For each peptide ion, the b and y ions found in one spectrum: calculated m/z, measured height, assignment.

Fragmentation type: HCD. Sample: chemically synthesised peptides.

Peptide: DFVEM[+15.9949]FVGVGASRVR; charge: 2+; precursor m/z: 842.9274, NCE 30
(175.119, 36) <y1>
(263.103, 40) <b2>
(274.187, 8) <y2>
(362.171, 18) <b3>
(401.238, 5) <y8(2+)>
(430.288, 3) <y3>
(450.772, 6) <y9(2+)>
(491.214, 13) <b4>
(517.320, 2) <y4>
(524.307, 9) <y10(2+)>
(588.358, 2) <y5>
(597.824, 26) <y11(2+)>
(638.249, 9) <b5>
(645.379, 17) <y6>
(662.346, 7) <y12(2+)>
(711.880, 9) <y13(2+)>
(744.448, 8) <y7>
(785.414, 100) <y14(2+)>
(801.469, 28) <y8>
(900.537, 12) <y9>
(941.407, 2) <b8>
(1047.606, 6) <y10>
(1323.684, 2) <y12>
(1411.667, 2) <b13>
(1510.736, 4) <b14>

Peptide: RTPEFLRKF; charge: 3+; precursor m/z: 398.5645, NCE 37
(166.086, 11) <y1>
(178.108, 1) <b3(2+)>
(258.156, 100) <b2>
(282.187, 3) <y4(2+)>
(294.181, 9) <y2>
(355.209, 1) <b3>
(355.721, 3) <y5(2+)>
(450.282, 22) <y3>
(450.756, 6) <b7(2+)>
(484.251, 55) <b4>
(514.804, 6) <b8(2+)>
(563.366, 51) <y4>
(631.320, 8) <b5>
(710.435, 33) <y5>
(744.404, 2) <b6>
(839.477, 8) <y6>
(936.530, 1) <y7>

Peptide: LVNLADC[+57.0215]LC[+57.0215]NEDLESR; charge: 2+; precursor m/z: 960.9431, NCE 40
(175.119, 40) <y1>
(213.160, 87) <b2>
(262.151, 90) <y2>
(327.203, 100) <b3>
(391.194, 16) <y3>
(440.287, 7) <b4>
(504.278, 100) <y4>
(511.324, 1) <b5>
(619.305, 30) <y5>
(748.347, 11) <y6>
(862.390, 21) <y7>
(1022.421, 48) <y8>
(1135.505, 22) <y9>
(1295.536, 41) <y10>
(1410.562, 32) <y11>
(1481.599, 31) <y12>
(1594.684, 5) <y13>
(1708.727, 2) <y14>

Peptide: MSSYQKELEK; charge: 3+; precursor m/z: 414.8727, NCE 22
(147.113, 3) <y1>
(219.080, 3) <b2>
(276.155, 1) <y2>
(306.112, 1) <b3>
(323.692, 1) <y5(2+)>
(363.168, 1) <b6(2+)>
(387.721, 1) <y6(2+)>
(389.239, 1) <y3>
(427.689, 1) <b7(2+)>
(469.175, 1) <b4>
(469.253, 4) <y7(2+)>
(484.231, 1) <b8(2+)>
(512.769, 20) <y8(2+)>
(518.282, 2) <y4>
(556.285, 100) <y9(2+)>
(597.234, 1) <b5>
(646.377, 2) <y5>
(725.329, 1) <b6>
(774.436, 1) <y6>
(854.371, 1) <b7>
(937.499, 1) <y7>
(967.455, 1) <b8>

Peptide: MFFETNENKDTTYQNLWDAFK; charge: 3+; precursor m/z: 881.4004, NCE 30
(147.113, 22) <y1>
(279.116, 100) <b2>
(294.181, 32) <y2>
(365.218, 45) <y3>
(426.185, 26) <b3>
(480.245, 46) <y4>
(555.227, 8) <b4>
(592.790, 2) <y9(2+)>
(628.766, 2) <b10(2+)>
(666.325, 64) <y5>
(779.409, 29) <y6>
(815.399, 3) <y13(2+)>
(872.420, 15) <y14(2+)>
(893.452, 55) <y7>
(936.942, 2) <y15(2+)>
(993.963, 10) <y16(2+)>
(1021.510, 37) <y8>
(1044.487, 39) <y17(2+)>
(1109.008, 18) <y18(2+)>
(1182.543, 42) <y19(2+)>
(1184.573, 34) <y9>
(1256.077, 13) <y20(2+)>
(1285.621, 14) <y10>
(1386.669, 12) <y11>
(1501.696, 17) <y12>

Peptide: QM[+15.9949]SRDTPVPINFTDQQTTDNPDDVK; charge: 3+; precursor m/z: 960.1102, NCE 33
(147.113, 11) <y1>
(246.181, 16) <y2>
(276.101, 2) <b2>
(361.208, 9) <y3>
(368.158, 5) <b6(2+)>
(416.685, 5) <b7(2+)>
(466.219, 13) <b8(2+)>
(476.235, 4) <y4>
(514.745, 19) <b9(2+)>
(571.287, 4) <b10(2+)>
(573.288, 48) <y5>
(628.309, 5) <b11(2+)>
(634.261, 2) <b5>
(687.331, 27) <y6>
(701.843, 3) <b12(2+)>
(735.309, 12) <b6>
(802.358, 14) <y7>
(832.362, 2) <b7>
(931.430, 100) <b8>
(974.450, 4) <y17(2+)>
(1004.453, 35) <y9>
(1132.512, 8) <y10>
(1141.567, 13) <b10>
(1255.610, 8) <b11>
(1260.570, 7) <y11>
(1375.597, 16) <y12>
(1476.645, 13) <y13>
(1623.713, 5) <y14>
(1737.756, 3) <y15>

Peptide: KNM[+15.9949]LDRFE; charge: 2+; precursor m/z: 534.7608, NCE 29
(148.060, 28) <y1>
(243.145, 9) <b2>
(295.129, 8) <y2>
(387.700, 14) <b6(2+)>
(390.181, 5) <b3>
(413.692, 3) <y6(2+)>
(451.230, 25) <y3>
(461.234, 16) <b7(2+)>
(503.265, 100) <b4>
(566.257, 25) <y4>
(618.292, 11) <b5>
(679.341, 33) <y5>
(774.393, 3) <b6>
(826.376, 33) <y6>
(921.461, 3) <b7>
(940.419, 80) <y7>

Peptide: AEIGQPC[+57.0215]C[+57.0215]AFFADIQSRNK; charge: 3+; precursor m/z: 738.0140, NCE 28
(201.087, 16) <b2>
(261.156, 1) <y2>
(314.171, 5) <b3>
(371.193, 3) <b4>
(373.219, 1) <y6(2+)>
(417.257, 1) <y3>
(430.733, 1) <y7(2+)>
(466.251, 1) <y8(2+)>
(499.251, 4) <b5>
(504.289, 1) <y4>
(539.786, 1) <y9(2+)>
(613.320, 1) <y10(2+)>
(632.347, 2) <y5>
(648.838, 1) <y11(2+)>
(728.854, 3) <y12(2+)>
(745.432, 3) <y6>
(808.869, 3) <y13(2+)>
(857.395, 100) <y14(2+)>
(860.458, 2) <y7>
(921.425, 3) <y15(2+)>
(931.496, 4) <y8>
(949.935, 25) <y16(2+)>
(1006.477, 8) <y17(2+)>
(1078.564, 3) <y9>
(1225.632, 2) <y10>
(1296.670, 1) <y11>
(1456.700, 1) <y12>

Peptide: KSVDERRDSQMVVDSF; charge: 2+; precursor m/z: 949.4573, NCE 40
(166.086, 34) <y1>
(216.134, 7) <b2>
(253.118, 30) <y2>
(430.230, 18) <b4>
(493.754, 41) <b8(2+)>
(537.270, 33) <b9(2+)>
(559.272, 8) <b5>
(601.300, 29) <b10(2+)>
(666.820, 39) <b11(2+)>
(670.325, 9) <y11(2+)>
(715.373, 8) <b6>
(716.354, 31) <b12(2+)>
(734.846, 28) <y12(2+)>
(765.888, 15) <b13(2+)>
(823.402, 100) <b14(2+)>
(866.918, 8) <b15(2+)>

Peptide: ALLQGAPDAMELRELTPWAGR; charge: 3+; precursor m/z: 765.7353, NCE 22
(175.119, 1) <y1>
(185.128, 17) <b2>
(232.140, 1) <y2>
(293.658, 1) <y5(2+)>
(298.213, 15) <b3>
(344.182, 1) <y6(2+)>
(426.271, 12) <b4>
(483.293, 4) <b5>
(554.330, 10) <b6>
(586.310, 2) <y5>
(599.838, 2) <y10(2+)>
(664.359, 1) <y11(2+)>
(683.861, 1) <b13(2+)>
(687.357, 1) <y6>
(729.880, 1) <y12(2+)>
(748.382, 2) <b14(2+)>
(766.409, 100) <b8>
(804.924, 1) <b15(2+)>
(822.912, 1) <y14(2+)>
(855.448, 1) <b16(2+)>
(871.438, 48) <y15(2+)>
(906.957, 9) <y16(2+)>
(935.467, 60) <y17(2+)>
(999.497, 25) <y18(2+)>
(1056.039, 7) <y19(2+)>